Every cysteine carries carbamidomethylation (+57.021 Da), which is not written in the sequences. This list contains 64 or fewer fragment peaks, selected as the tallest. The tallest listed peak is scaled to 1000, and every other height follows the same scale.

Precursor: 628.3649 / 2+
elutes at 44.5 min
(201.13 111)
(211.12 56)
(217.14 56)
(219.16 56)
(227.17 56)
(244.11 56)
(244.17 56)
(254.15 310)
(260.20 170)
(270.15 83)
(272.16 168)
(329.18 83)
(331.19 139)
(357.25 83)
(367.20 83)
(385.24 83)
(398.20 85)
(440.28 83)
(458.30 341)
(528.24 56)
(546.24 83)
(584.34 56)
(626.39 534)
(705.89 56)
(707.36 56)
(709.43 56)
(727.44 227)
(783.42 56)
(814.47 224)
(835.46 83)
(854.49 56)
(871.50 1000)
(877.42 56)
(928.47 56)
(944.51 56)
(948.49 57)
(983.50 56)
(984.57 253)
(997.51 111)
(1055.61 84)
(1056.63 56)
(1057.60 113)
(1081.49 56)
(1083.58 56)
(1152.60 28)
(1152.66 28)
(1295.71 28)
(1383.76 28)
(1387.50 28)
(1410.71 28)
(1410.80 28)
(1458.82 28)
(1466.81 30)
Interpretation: LSALGSTPAPTIK (firm)
Molecular formula: C56H98N14O18 | Monoisotopic mass: 1254.7184 Da | Intensity explained: 65% | Order not fixed by the main ion series: L1-S2, P8-A9, P10-T11, I12-K13
What each peak is: 260.20 (y2) | 458.30 (y4) | 626.39 (y6) | 727.44 (y7) | 814.47 (y8) | 871.50 (y9) | 984.57 (y10) | 1055.61 (y11) | 201.13 (b2) | 272.16 (b3) | 440.28 (y4-H2O) | 709.43 (y7-H2O) | 254.15 (b3-H2O) | 244.17 (a3) | 270.15 (internal TPA) | 329.18 (internal SALG) | 367.20 (internal TPAP)

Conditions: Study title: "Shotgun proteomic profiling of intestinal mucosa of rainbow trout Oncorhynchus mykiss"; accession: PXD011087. Sample source (organism): Oncorhynchus mykiss. Sample details: material: posterior intestinal mucosa; treatment: Yersinia ruckeri biotype 1 (CSF007-82) bath exposure; time: 3 days post exposure; extract: FASP tryptic digest. Digestion was done with trypsin. Instrument for these spectra: TripleTOF 5600.